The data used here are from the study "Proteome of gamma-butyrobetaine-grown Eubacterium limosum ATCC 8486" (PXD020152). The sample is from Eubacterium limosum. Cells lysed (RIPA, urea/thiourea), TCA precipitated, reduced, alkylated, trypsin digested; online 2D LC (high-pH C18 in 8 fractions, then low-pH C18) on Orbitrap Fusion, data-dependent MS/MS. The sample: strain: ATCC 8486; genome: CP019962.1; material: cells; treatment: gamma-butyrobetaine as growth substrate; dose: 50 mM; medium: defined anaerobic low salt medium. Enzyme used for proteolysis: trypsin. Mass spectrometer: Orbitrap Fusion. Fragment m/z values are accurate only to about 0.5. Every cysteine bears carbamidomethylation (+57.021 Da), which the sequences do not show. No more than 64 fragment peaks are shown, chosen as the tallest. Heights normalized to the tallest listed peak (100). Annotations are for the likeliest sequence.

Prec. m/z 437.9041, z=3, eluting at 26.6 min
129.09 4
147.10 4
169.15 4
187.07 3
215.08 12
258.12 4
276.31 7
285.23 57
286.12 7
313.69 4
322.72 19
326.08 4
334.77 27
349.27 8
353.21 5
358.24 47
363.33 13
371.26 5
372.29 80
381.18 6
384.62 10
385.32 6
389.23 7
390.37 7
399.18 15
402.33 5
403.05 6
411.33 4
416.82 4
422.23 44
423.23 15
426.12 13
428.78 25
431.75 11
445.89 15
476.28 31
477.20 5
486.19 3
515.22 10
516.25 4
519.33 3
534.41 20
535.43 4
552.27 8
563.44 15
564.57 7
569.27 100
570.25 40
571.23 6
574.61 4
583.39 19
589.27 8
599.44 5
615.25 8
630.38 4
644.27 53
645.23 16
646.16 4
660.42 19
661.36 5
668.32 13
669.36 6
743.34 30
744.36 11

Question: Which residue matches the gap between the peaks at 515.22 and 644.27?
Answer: Gap 129.05: glutamate (E), residue mass 129.04.

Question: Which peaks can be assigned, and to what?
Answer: 147.10 (y1 +K), 422.23 (y3 +FQ), 569.27 (y4 +F), 285.23 (y4^2), 668.32 (y5 +V), 334.77 (y5^2), 399.18 (y6^2 +E), 515.22 (b5), 644.27 (b6 +E), 322.72 (b6^2), 743.34 (b7 +V), 372.29 (b7^2), 445.89 (b8^2 +F), 519.33 (b9^2 +F), 129.09 (y1-18), 552.27 (y4-17), 363.33 (b7-18^2), 358.24 (a4), 583.39 (b10^2 or y10-18^2), 423.23 (y3+i), 516.25 (b5+i), 570.25 (y4+i), 645.23 (b6+i), 669.36 (y5+i), 744.36 (b7+i)

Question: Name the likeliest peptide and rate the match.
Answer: KLSGEEVFFQK - almost certain

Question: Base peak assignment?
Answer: m/z 569.27 is due to y4, that is, the last 4 residues (FFQK), charge 1+.

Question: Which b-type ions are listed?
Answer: b5, b6, b7, b8 and b9.

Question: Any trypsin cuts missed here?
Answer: Yes, 1: after K1.

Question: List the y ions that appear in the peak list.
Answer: y1, y3, y4, y5 and y6.